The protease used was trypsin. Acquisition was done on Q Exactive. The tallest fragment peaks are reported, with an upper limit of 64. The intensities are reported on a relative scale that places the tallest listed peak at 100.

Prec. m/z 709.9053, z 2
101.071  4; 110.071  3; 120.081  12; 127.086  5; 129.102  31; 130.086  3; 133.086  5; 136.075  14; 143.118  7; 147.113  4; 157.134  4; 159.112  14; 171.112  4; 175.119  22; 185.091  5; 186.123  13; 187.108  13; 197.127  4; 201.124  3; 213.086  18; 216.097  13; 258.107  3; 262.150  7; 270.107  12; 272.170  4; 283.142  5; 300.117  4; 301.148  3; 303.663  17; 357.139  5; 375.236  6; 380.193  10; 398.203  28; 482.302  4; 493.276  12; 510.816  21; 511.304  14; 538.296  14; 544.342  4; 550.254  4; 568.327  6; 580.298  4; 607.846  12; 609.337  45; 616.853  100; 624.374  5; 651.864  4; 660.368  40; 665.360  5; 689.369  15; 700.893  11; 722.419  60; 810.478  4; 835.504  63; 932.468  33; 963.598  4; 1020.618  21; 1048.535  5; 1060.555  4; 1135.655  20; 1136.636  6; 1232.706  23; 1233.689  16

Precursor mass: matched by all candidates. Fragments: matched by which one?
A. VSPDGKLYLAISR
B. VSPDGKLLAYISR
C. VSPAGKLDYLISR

Candidate B. b and y ions matched in the spectrum: 15 for A, 18 for B and 9 for C.

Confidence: firm, 99%
Peak assignments: y1 = 175.12 | y2 = 262.15 | y3 = 375.24 | y4 = 538.30 | y5 = 609.34 | y6 = 722.42 | y7 = 835.50 | y8 = 963.60 | y8++ = 482.30 | y9 = 1020.62 | y9++ = 510.82 | y10 = 1135.66 | y10++ = 568.33 | y11 = 1232.71 | y11++ = 616.85 | y12++ = 660.37 | b2 = 187.11 | b8 = 810.48 | y11-H2O++ = 607.85 | y12-NH3++ = 651.86 | a2 = 159.11 | p-H2O++ = 700.89 | int(SP) = 185.09 | int(GK) = 186.12 | int(IS) = 201.12 | int(PD) = 213.09 | int(PDG) = 270.11 | int(SPD) = 300.12 | int(DGK) = 301.15 | int(SPDG) = 357.14 | int(PDGK) = 398.20 | int(PDGKLL) = 624.37 | immonium Y = 136.08